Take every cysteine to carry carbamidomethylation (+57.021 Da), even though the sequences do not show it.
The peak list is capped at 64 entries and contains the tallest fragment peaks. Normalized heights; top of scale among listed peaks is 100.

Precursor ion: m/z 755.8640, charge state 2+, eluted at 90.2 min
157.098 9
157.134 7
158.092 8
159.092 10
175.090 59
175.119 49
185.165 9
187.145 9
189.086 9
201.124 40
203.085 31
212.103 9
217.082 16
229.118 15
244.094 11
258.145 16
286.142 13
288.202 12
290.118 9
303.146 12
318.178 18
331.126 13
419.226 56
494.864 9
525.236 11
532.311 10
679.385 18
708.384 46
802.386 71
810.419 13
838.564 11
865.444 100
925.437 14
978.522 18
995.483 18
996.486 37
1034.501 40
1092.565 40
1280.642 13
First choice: MASENLGEFLTGNK [0.95]
Precursor error: +0.1 ppm; Intensity explained: 41%; Neutral mass: 1509.713 Da
Annotated peaks:
| m/z | ion |
|---|---|
| 318.178 | y_3 +GNK |
| 419.226 | y_4 +T |
| 532.311 | y_5 +L |
| 679.385 | y_6 +F |
| 865.444 | y_8 +GE |
| 978.522 | y_9 +L |
| 1092.565 | y_10 +N |
| 203.085 | b_2 +MA |
| 290.118 | b_3 +S |
| 175.090 | a_2 |
| 331.126 | int SEN |

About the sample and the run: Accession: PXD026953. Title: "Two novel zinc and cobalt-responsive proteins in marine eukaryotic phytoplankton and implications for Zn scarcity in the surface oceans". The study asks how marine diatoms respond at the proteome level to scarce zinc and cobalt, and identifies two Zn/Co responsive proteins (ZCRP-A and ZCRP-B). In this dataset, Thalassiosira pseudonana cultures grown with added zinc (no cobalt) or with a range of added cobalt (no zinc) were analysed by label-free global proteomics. The sample: organism: Thalassiosira pseudonana; strain: CCMP1335; material: whole cells; treatment: cobalt added (no zinc); time: log phase; medium: EDTA-buffered trace metal seawater medium. Protease for the digest: trypsin. The measurements were made on Q Exactive.